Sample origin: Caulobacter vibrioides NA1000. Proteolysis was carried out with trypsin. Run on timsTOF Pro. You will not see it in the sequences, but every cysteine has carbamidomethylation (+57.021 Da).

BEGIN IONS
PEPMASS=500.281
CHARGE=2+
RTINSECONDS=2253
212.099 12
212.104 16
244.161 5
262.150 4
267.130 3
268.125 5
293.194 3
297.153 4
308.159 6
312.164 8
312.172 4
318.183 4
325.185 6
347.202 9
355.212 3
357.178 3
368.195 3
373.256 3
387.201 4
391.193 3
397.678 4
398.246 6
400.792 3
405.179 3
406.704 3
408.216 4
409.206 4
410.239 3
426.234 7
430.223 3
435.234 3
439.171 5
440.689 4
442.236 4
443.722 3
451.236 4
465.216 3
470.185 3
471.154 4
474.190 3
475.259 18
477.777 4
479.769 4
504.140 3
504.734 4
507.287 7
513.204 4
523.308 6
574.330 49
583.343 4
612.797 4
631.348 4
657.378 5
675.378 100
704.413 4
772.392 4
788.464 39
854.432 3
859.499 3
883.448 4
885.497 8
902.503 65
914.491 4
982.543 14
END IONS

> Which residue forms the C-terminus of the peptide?
Arginine, R.

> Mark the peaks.
212.104 (b2); 308.159 (b3-NH3); 325.185 (b3); 347.202 (y3); 409.206 (b4-NH3); 426.234 (b4); 475.259 (y4); 507.287 (b5-H2O); 574.330 (y5); 675.378 (y6); 788.464 (y7); 902.503 (y8)

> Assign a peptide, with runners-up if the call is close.
- PNITVQTAR, 99%

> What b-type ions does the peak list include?
b2, b3 and b4.

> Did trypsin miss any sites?
Zero missed sites.

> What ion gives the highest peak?
The ion y6 accounts for m/z 675.378: the last 6 residues (TVQTAR), charge 1+.

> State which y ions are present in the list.
y3, y4, y5, y6, y7 and y8.